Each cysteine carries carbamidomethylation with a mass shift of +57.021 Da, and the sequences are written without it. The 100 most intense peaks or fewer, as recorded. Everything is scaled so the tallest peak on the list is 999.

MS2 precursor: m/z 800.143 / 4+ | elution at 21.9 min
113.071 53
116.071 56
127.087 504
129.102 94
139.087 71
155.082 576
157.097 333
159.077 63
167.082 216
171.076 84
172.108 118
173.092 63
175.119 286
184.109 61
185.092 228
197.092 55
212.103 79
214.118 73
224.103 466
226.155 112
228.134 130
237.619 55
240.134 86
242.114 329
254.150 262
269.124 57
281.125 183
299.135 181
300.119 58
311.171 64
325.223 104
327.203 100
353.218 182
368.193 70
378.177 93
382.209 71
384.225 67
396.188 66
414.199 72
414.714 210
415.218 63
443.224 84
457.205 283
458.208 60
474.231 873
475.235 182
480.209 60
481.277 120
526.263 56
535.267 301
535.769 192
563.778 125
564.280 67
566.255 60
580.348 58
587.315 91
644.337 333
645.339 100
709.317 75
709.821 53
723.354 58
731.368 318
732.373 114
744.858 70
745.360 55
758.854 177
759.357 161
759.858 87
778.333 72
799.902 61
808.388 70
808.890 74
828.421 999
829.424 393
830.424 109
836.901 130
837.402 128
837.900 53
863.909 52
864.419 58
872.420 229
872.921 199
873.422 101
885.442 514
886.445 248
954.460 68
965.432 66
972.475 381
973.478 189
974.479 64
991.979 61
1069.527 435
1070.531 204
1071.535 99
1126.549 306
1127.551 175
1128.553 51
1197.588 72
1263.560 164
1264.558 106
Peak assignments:
a2 127.09
internal-GV-CO 129.10
b2 155.08
internal-GV 157.10
internal-GT 159.08
internal-PS-H2O 167.08
internal-P[Oxidation]G 171.08
internal-TA 173.09
y1 175.12
internal-PS 185.09
a3 214.12
b3-H2O 224.10
internal-VGA 228.13
y4^2 237.62
b3 242.11
internal-PGV 254.15
b4-H2O 281.13
b4 299.14
internal-P[Oxidation]GE 300.12
internal-VVGA 327.20
internal-PGVV 353.22
a5 368.19
b5-H2O 378.18
b5 396.19
y8^2 414.71
y8^2 13C 415.22
y9^2 443.22
y4-NH3 457.21
y4-NH3 13C 458.21
y4 474.23
y4 13C 475.24
internal-PP[Oxidation]GPD 480.21
internal-PGVVGA 481.28
y11-H2O^2 526.26
y11^2 535.27
y11^2 13C 535.77
y12^2 563.78
y12^2 13C 564.28
b7 566.26
y5 587.32
y6 644.34
y6 13C 645.34
b16^2 709.32
b16^2 13C 709.82
y7 731.37
y7 13C 732.37
b17^2 758.85
b17^2 13C 759.36
b17^2 13C2 759.86
b9 778.33
b18^2 808.39
b18^2 13C 808.89
y8 828.42
y8 13C 829.42
y8 13C2 830.42
b19^2 836.90
b19^2 13C 837.40
b19^2 13C2 837.90
b20-NH3^2 863.91
b20-NH3^2 13C 864.42
b20^2 872.42
b20^2 13C 872.92
b20^2 13C2 873.42
y9 885.44
y9 13C 886.45
y10-H2O 954.46
y10 972.48
y10 13C 973.48
y10 13C2 974.48
b23-H2O^2 991.98
y11 1069.53
y11 13C 1070.53
y11 13C2 1071.54
y12 1126.55
y12 13C 1127.55
y12 13C2 1128.55
y13 1197.59
b14 1263.56
b14 13C 1264.56
Peptide call: GPSGPP[Oxidation]GPDGNKGEPGVVGAVGTAGPSGPSGLP[Oxidation]GER (confidence 0.70) or something else (confidence 0.30)
Precursor neutral mass: 3196.543 Da

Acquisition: The material is from Homo sapiens. Experimental condition: material: Achilles tendon; extract: fascicle (laser capture). Proteins were digested with trypsin. Acquired on Q Exactive.